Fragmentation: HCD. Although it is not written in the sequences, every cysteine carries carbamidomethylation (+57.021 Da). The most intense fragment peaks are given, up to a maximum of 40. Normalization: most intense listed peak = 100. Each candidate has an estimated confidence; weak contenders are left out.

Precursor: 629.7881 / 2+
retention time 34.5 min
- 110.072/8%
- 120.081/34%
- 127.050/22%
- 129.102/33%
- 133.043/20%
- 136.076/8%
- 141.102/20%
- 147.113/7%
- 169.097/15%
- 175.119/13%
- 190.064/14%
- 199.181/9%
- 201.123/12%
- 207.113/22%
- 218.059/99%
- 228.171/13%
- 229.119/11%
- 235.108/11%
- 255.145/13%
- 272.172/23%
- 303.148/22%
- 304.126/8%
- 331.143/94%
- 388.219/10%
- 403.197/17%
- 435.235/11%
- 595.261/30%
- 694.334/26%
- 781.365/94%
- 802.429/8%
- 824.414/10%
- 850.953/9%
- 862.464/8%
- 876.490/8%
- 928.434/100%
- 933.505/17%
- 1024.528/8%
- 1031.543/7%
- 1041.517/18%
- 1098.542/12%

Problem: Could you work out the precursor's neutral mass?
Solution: Applying (m/z − 1.00728) × 2 yields 1257.562 Da.

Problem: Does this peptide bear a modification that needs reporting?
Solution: No reportable modification.

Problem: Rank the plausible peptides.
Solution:
1. CGLFSVCYPR - 99%

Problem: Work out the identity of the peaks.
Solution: 175.119 (y1) | 272.172 (y2) | 435.235 (y3) | 595.261 (y4) | 694.334 (y5) | 781.365 (y6) | 928.434 (y7) | 1041.517 (y8) | 1098.542 (y9) | 218.059 (b2) | 331.143 (b3) | 255.145 (y2-17) | 133.043 (a1) | 190.064 (a2) | 303.148 (a3) | 207.113 (int FS-28) | 235.108 (int FS) | 120.081 (imm. F) | 136.076 (imm. Y)

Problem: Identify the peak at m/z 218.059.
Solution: At m/z 218.059 the ion is b2, which denotes the first 2 residues (CG), charge 1+.

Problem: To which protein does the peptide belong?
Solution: Serine/threonine-protein phosphatase 2A 65 kDa regulatory subunit A alpha isoform (PPP2R1A, P30153), residues 148 to 157; number of other genes with the same peptide: 1.